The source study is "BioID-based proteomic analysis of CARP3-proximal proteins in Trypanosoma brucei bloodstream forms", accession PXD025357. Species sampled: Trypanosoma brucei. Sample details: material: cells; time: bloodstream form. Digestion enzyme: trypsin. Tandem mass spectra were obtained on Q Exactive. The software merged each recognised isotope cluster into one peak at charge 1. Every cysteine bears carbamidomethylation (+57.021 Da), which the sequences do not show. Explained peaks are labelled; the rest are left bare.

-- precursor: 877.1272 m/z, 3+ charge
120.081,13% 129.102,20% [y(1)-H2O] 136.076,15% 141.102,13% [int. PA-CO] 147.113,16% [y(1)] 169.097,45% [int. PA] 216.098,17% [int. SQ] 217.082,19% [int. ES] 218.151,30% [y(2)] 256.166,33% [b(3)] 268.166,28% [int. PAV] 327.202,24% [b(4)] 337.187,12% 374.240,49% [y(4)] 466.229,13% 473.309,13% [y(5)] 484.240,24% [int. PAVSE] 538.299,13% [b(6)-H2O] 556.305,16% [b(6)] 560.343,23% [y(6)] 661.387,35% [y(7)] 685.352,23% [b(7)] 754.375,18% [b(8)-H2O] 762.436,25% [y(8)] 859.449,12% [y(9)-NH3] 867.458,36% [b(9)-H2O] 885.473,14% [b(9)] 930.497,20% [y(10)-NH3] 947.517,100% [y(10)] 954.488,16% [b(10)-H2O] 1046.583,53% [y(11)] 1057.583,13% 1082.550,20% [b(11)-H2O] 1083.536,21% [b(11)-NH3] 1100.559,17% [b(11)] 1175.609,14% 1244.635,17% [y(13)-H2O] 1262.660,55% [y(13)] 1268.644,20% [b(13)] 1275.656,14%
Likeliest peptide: AALATQESISQPAVSEVANTTSVGVAK
Match probability: 0.99
Other contenders: nothing close
Theoretical neutral mass: 2628.3606 Da; Mass error: -0.3 ppm; Matched intensity: 90%; From protein: Flagellar attachment zone protein 1 conserved domain-containing protein (1F7.250, Q586D0); Organism: Trypanosoma brucei; Precursor neutral mass: 2628.360 Da; Order not fixed by the main ion series: A1-L3, T5-Q6, S8-I9, S10-Q11, P12-A13, S15-E16, A18-N19, G24-V25